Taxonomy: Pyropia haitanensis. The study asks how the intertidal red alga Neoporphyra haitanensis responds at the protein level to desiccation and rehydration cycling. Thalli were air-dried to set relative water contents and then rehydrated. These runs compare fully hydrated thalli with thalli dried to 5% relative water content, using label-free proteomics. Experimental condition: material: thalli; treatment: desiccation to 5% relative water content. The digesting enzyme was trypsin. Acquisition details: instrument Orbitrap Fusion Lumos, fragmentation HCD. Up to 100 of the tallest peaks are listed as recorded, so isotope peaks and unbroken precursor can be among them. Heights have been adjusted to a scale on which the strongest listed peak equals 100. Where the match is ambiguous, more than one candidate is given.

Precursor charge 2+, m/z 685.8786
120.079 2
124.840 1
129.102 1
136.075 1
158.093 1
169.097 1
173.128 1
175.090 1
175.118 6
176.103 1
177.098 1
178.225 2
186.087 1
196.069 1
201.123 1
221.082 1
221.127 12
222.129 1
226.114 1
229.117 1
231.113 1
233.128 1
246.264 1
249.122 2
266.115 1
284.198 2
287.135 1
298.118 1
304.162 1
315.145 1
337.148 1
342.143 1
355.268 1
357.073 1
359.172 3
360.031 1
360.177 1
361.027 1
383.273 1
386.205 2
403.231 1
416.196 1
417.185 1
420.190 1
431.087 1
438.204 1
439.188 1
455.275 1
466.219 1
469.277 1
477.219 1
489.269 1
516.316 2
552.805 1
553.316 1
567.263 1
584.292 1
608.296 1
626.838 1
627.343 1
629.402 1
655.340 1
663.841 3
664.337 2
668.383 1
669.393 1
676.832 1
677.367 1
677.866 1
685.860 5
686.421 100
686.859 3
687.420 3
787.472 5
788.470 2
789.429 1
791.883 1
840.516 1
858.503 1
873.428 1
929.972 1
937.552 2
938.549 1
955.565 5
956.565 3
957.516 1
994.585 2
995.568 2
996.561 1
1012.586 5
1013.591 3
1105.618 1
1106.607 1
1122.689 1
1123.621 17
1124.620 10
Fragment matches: y(1) +R = 175.118; y(2) +E = 304.162; y(3) +V = 403.231; y(4) +I = 516.316; y(5) +L = 629.402; y(7) +TG = 787.472; y(8) +A = 858.503; y(9) +P = 955.565; y(10) +G = 1012.586; b(2) +T[Dehydrated]F = 231.113; b(3) +Q = 359.172; b(4) +G = 416.196; b(6) +PA = 584.292; y(1)-NH3 = 158.093; y(2)-NH3 = 287.135; y(3)-NH3 = 386.205; y(6)-NH3 = 669.393; y(9)-H2O = 937.552; y(9)-H2O^2 = 469.277; y(10)-H2O = 994.585; y(10)-NH3 = 995.568; y(11)-NH3 = 1123.621; b(3)-NH3 = 342.143; b(6)-NH3 = 567.263; precursor-NH3^2 = 677.367; internal PA = 169.097; internal QG = 186.087; internal VE-CO = 201.123; internal VE = 229.117; internal GLI = 284.198; immonium F = 120.079; b(3) M+1 = 360.177; precursor-NH3^2 M+1 = 677.866; y(7) M+1 = 788.470; y(9)-H2O M+1 = 938.549; y(9) M+1 = 956.565; y(10) M+1 = 1013.591; y(11)-NH3 M+1 = 1124.620
Assignment: T[Dehydrated]FQGPATGLIVER
Match confidence: leaning, 75%
Could also be: anything else (doubtful, 25%)